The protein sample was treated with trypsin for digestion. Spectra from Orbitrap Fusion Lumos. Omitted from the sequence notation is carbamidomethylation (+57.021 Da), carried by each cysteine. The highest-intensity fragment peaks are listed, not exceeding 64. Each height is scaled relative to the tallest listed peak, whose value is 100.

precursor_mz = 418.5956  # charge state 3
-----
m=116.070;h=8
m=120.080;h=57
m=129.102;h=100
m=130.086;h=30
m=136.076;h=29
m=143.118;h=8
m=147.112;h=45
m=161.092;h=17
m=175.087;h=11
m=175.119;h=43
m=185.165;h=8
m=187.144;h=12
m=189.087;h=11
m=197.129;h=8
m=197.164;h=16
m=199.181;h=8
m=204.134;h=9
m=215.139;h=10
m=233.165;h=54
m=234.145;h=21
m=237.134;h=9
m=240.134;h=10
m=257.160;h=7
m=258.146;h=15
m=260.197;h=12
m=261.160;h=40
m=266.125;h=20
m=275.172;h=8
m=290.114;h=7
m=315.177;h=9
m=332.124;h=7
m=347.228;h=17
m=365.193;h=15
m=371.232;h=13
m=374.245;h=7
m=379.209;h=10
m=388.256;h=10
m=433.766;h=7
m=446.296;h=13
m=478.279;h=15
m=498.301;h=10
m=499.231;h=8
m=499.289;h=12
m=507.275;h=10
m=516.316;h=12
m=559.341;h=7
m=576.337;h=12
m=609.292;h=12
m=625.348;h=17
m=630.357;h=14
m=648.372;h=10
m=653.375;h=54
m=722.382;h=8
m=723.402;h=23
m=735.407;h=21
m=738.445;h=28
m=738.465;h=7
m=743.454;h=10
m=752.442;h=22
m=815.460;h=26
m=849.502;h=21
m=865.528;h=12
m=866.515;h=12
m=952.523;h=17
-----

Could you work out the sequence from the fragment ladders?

With a charge of 3+, the precursor at m/z 418.5956 amounts to 1252.765 Da as a neutral molecule.

Take water plus a proton (19.018) as the start and read the y series from the C-terminus:
y1 147.112: +128.094 = K
y2 275.172: +128.060 = Q
y3 388.256: +113.084 = L/I
y4 516.316: +128.060 = Q
y5 653.375: +137.059 = H
y6 752.442: +99.067 = V
y7 865.528: +113.086 = L/I
What remains between the final y ion and the whole peptide (MH+)? 388.24 = a gap of unknown composition

Reading from the N-terminal end, the b series starts at a proton (1.007):
b ion 738.465: +737.458 = a gap of unknown composition
b ion 866.515: +128.050 = Q
Delta (MH+ - H2O - last b): 369.25 = a gap of unknown composition

These singly charged ions give only part of the sequence: <gap 388.24>LVHQLQK. L stands for leucine or isoleucine, which have the same mass.

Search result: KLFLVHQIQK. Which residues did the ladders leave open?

KLF accounts for the 388.24 gap (calc. 388.247).
The whole peptide comes to 1252.766 Da, against 1252.765 measured.

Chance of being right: 99%
Peak labels: 120.080 is imm F; 129.102 is y1-H2O+; 130.086 is y1-NH3+; 147.112 is y1+; 257.160 is y2-H2O+; 258.146 is y2-NH3+; 275.172 is y2+; 365.193 is int(VHQ); 371.232 is y3-NH3+; 374.245 is int(LFL); 379.209 is int(HQI); 388.256 is y3+; 433.766 is b7++; 478.279 is int(LVHQ); 498.301 is y4-H2O+; 499.289 is y4-NH3+; 516.316 is y4+; 653.375 is y5+; 735.407 is y6-NH3+; 738.465 is b6+; 752.442 is y6+; 849.502 is b7-NH3+; 865.528 is y7+; 866.515 is b7+